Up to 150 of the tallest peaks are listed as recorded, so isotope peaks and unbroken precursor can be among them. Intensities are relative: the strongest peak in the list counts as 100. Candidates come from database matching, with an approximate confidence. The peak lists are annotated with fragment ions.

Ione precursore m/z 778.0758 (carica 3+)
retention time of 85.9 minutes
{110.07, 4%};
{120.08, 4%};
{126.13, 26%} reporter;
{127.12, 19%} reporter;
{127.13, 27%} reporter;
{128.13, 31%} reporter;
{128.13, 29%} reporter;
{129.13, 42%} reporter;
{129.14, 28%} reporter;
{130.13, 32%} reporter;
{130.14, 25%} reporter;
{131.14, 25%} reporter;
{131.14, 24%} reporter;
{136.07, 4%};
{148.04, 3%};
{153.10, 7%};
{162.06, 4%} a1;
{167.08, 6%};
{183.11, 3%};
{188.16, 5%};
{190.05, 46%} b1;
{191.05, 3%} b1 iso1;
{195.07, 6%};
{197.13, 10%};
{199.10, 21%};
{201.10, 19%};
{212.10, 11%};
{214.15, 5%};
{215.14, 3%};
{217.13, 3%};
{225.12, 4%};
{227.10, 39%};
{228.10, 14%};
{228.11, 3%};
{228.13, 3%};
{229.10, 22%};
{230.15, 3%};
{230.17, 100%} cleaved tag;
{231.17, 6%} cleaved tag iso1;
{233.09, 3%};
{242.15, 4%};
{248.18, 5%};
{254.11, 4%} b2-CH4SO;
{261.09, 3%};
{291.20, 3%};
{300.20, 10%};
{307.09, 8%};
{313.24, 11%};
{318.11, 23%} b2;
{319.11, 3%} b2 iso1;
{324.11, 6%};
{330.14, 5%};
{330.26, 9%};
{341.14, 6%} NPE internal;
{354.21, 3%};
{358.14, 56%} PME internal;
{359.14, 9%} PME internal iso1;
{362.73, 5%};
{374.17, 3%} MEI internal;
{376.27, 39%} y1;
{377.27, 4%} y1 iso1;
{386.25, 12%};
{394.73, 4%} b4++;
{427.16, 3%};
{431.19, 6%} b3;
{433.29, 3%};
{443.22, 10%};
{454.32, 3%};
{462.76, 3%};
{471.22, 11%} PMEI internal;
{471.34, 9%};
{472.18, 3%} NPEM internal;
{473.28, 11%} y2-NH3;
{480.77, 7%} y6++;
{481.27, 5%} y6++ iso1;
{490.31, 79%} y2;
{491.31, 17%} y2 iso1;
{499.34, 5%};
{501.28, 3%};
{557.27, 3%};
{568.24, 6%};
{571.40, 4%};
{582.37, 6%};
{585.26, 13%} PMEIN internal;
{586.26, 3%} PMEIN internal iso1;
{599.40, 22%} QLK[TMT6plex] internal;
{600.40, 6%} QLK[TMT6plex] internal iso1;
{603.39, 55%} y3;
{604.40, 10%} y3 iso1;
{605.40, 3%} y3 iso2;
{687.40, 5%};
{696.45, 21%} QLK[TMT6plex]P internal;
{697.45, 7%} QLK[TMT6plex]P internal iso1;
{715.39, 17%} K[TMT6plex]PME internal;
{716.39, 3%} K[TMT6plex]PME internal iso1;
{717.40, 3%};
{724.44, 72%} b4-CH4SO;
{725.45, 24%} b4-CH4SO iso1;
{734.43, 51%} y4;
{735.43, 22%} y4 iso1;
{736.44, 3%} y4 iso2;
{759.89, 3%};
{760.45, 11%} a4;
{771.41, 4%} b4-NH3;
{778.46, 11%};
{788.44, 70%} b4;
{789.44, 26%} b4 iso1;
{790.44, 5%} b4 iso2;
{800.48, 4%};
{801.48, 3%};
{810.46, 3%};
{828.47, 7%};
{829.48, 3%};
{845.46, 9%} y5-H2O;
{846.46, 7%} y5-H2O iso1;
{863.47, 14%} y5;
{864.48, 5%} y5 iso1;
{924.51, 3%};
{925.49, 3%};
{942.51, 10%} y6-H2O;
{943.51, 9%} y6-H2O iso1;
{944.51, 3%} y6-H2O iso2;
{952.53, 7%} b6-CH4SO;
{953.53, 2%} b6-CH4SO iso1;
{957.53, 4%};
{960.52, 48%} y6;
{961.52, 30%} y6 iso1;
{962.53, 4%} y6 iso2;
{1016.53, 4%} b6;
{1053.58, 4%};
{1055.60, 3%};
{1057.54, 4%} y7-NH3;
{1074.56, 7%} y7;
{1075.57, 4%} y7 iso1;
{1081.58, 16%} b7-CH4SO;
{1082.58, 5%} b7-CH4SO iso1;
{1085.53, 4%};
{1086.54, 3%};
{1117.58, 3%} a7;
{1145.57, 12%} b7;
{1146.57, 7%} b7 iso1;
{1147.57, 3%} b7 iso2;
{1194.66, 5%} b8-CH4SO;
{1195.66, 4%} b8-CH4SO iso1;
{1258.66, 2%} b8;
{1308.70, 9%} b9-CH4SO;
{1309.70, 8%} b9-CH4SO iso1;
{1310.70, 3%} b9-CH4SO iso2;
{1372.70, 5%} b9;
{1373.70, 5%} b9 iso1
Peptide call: [Acetyl]-M[Oxidation]QLK[TMT6plex]PMEINPEMLNK[TMT6plex] (firm)
Mods: acetylation on the N-terminus, oxidation on M1, a TMT 6/10/11-plex tag on K4 and a TMT 6/10/11-plex tag on K15
Chemical formula: C96[13C]8H176N22[15N]2O29S3
Monoisotopic mass: 2331.2406 Da
Precursor mass error: -15.0 ppm
Intensity explained: 78%
Protein: Ubiquitin carboxyl-terminal hydrolase isozyme L1 (Uchl1, Q9R0P9)
Location: 1-15
Protein's organism: Mus musculus
Observed mass: 2331.206 Da

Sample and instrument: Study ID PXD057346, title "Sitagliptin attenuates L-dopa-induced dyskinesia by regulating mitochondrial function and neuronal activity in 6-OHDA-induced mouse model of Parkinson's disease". Sample species: Mus musculus. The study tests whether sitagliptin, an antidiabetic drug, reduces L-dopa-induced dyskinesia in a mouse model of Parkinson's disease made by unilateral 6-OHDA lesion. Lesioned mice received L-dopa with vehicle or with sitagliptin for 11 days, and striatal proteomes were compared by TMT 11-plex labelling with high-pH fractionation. Conditions of this sample: run type: fraction series; material: striatum; mixed conditions: vehicle + L-dopa and sitagliptin + L-dopa; fraction: fraction 09. The peptides come from proteins digested with trypsin. Instrument: Orbitrap Exploris 240, HCD.